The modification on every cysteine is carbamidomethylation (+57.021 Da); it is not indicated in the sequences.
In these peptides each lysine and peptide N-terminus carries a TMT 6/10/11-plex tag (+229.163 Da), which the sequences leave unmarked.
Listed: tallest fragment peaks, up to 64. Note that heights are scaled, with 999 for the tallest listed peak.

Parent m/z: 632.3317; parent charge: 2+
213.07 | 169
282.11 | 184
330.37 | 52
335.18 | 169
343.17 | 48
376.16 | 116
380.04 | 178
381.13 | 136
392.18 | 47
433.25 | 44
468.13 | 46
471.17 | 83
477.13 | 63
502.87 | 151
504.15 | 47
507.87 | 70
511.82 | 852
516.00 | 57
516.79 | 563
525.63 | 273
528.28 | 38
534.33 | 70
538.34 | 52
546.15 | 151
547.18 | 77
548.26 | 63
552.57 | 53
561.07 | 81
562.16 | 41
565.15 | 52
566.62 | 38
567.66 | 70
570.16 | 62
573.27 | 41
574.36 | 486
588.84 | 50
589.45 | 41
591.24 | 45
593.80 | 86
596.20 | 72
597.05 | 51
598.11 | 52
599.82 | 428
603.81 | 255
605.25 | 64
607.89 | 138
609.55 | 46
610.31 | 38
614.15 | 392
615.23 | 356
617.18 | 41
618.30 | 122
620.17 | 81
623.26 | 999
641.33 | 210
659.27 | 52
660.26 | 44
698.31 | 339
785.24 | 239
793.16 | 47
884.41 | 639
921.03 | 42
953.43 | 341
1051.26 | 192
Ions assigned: 213.07 -> y2, 282.11 -> y3-98, 343.17 -> b1, 380.04 -> y3, 468.13 -> y5-98, 471.17 -> b2, 528.28 -> b3, 641.33 -> b4, 698.31 -> b5, 785.24 -> b6, 793.16 -> y8, 884.41 -> b7, 953.43 -> b8-98
First choice: LQGLGSVS(+79.97)PP (confident)
Calculated monoisotopic mass: 1262.6475 Da; Mass error: +1.1 ppm; Explained intensity: 25%; Protein: SEC14-like protein 4 (Sec14l4, Q8R0F9); Position in protein: 394-403; Neutral mass: 1262.649 Da; Stretches of unproven order: none

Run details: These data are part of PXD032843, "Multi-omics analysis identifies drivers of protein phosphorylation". Species sampled: Mus musculus. Sample details: strain: Collaborative Cross strains (mixed in multiplex); material: liver; treatment: fasted 6 hours; extract: Fe-NTA phosphopeptide enrichment; multiplexed samples: male and female mice of 58 Collaborative Cross strains plus pooled reference. Enzyme used for proteolysis: trypsin. Fragmentation used: CID. MS2 resolution: low (0.5 m/z tolerance).